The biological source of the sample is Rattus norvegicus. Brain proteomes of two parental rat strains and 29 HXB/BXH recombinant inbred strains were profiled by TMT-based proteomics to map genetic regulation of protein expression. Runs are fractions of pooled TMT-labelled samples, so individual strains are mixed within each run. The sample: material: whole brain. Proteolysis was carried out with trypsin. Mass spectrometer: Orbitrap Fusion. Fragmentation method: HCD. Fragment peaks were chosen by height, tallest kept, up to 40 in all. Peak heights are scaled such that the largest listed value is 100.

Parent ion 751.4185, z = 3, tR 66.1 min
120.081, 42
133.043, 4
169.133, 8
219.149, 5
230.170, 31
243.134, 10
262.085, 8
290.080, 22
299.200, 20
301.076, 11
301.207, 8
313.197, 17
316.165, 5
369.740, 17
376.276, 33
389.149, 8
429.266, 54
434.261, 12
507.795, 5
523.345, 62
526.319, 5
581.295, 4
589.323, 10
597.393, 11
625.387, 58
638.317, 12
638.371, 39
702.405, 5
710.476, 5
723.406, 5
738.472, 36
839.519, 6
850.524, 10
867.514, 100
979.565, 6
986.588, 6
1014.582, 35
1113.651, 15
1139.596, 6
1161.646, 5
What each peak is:
imm. F	120.081
imm. C(cam)	133.043
whole tag	230.170
internal IE	243.134
internal C(+57.02)E-CO	262.085
internal C(+57.02)E	290.080
b1	301.207
y1	376.276
internal VC(+57.02)E	389.149
b2	429.266
y2	523.345
b3	526.319
a4	597.393
b4	625.387
y3	638.371
a5	710.476
b5	738.472
a6	839.519
y5	850.524
b6	867.514
y6	979.565
a7	986.588
b7	1014.582
b8	1113.651
y7	1139.596
Assignment: (+229.16)-AQPVIEFVC(+57.02)EVLDFK(+229.16)
Match confidence: almost certain
Could also be: -
Modified residues: a TMT 6/10/11-plex tag on the N-terminus, carbamidomethylation on C9 and a TMT 6/10/11-plex tag on K15 | Formula: C99[13C]8H168N20[15N]2O28S | Calculated monoisotopic mass: 2251.2328 Da | Error: +0.4 ppm | Matched intensity: 82% | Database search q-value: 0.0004 | Stretches of unproven order: V11-L12